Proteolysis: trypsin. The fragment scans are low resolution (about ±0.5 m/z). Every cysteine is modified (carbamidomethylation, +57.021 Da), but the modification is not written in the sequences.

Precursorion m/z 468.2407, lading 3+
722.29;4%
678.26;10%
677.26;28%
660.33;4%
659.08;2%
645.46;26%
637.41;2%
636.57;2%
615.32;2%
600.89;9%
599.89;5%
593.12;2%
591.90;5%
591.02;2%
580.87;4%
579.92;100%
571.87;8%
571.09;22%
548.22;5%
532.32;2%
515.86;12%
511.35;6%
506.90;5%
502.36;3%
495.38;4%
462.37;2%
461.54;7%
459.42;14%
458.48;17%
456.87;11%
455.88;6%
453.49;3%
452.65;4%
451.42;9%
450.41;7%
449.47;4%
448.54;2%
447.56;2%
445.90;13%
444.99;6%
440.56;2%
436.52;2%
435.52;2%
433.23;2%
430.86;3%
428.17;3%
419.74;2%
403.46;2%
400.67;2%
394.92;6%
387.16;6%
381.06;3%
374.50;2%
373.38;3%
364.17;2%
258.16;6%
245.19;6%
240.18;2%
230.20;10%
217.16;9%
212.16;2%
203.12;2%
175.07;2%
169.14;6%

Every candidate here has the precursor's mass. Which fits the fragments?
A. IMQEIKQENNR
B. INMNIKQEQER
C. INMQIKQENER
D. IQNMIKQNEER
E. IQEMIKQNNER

A
In terms of matched b and y ions, the counts are 14 for A, 2 for B, 4 for C, 7 for D and 10 for E.

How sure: 0.99
Peak labels: 175.07 = y1, 217.16 = a2, 245.19 = b2, 394.92 = y6++, 451.42 = y7++, 502.36 = b4, 515.86 = y8++, 579.92 = y9++, 615.32 = b5, 645.46 = y10++, 660.33 = y5